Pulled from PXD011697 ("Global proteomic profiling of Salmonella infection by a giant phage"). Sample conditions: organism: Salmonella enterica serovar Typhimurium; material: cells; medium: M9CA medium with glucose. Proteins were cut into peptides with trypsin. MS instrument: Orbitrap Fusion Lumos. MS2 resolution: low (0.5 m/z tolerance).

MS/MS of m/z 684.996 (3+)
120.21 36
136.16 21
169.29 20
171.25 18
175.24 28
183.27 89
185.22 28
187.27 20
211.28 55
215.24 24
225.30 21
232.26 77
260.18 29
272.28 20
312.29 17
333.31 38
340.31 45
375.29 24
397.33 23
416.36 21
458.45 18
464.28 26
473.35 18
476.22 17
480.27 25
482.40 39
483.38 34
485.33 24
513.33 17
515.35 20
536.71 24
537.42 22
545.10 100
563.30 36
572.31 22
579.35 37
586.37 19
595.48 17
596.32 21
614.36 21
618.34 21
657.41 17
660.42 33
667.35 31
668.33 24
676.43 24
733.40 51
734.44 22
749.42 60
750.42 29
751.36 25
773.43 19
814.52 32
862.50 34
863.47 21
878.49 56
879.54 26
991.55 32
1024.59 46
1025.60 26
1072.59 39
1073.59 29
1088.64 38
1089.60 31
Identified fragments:
y(1) +R: 175.24
y(3) +GT: 333.31
y(4) +M[Oxidation]: 480.27
y(5) +V: 579.35
y(7) +GL: 749.42
y(8) +E: 878.49
y(9) +L: 991.55
y(10) +P: 1088.64
y(10)^2: 545.10
y(11)^2 +T: 595.48
b(2) +C[Carbamidomethyl]V: 260.18
b(4) +DT: 476.22
b(5) +S: 563.30
y(11)-18^2: 586.37
a(2): 232.26
y(7)^2 or b(3): 375.29
y(7) 13C: 750.42
y(8) 13C: 879.54
y(10) 13C: 1089.60
Interpretation: C[Carbamidomethyl]VDTSMGLTPLEGLVM[Oxidation]GTR [0.98]
Modified residues: carbamidomethylation on C1 and oxidation on M16 | Chemical formula: C84H145N23O30S3 | Calculated monoisotopic mass: 2051.9690 Da | Matched intensity: 36% | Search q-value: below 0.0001 | Observed mass: 2051.966 Da | Order taken from the database: C1-V2, D3-T4, M6-L8, G13-L14, G17-T18